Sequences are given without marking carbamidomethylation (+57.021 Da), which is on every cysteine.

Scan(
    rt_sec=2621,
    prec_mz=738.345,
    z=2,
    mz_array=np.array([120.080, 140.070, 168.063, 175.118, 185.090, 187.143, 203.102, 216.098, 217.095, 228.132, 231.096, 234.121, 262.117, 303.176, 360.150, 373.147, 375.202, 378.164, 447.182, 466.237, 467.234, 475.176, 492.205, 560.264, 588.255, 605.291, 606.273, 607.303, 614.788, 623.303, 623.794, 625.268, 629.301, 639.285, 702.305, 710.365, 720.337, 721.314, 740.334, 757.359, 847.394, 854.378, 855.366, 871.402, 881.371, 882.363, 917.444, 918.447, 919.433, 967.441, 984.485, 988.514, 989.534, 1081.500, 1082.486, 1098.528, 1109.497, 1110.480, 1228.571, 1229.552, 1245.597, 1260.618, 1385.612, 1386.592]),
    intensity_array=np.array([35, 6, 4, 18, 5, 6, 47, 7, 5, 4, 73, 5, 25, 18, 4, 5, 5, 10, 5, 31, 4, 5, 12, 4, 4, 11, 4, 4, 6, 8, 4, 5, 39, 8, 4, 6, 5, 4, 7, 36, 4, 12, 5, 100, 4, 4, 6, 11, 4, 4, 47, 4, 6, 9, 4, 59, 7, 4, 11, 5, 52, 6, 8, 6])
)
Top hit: TEFNLNQYYQR
How sure: firm
Formula: C66H94N18O21; Calculated monoisotopic mass: 1474.6841 Da; Cleavages seen: 9 of 10; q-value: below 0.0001; Protein: Collagen alpha-1(XII) chain (COL12A1, Q99715); Organism: Homo sapiens; Neutral mass: 1474.675 Da; Order not shown by the fragments: T1-E2
Fragment ions: y1 at 175.118 | y2 at 303.176 | y3 at 466.237 | y4 at 629.301 | y5 at 757.359 | y6 at 871.402 | y7 at 984.485 | y8 at 1098.528 | y9 at 1245.597 | y9²⁺ at 623.303 | b2 at 231.096 | b3 at 378.164 | b4 at 492.205 | b5 at 605.291 | b7 at 847.394 | y5-NH3 at 740.334 | y6-NH3 at 854.378 | y8-NH3 at 1081.500 | y9-NH3 at 1228.571 | y9-NH3²⁺ at 614.788 | b3-H2O at 360.150 | b4-NH3 at 475.176 | b6-NH3 at 702.305 | a2 at 203.102 | internal NL at 228.132 | internal FN-CO at 234.121 | internal FN at 262.117 | internal FNL at 375.202 | Imm-F at 120.080

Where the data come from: The origin of the sample is Homo sapiens. Sample details: material: colon biopsy tissue; clinical group: severe ulcerative colitis; treatment: none (no infliximab history). The digesting enzyme was trypsin. Spectra were recorded on Orbitrap Exploris 480 using HCD fragmentation.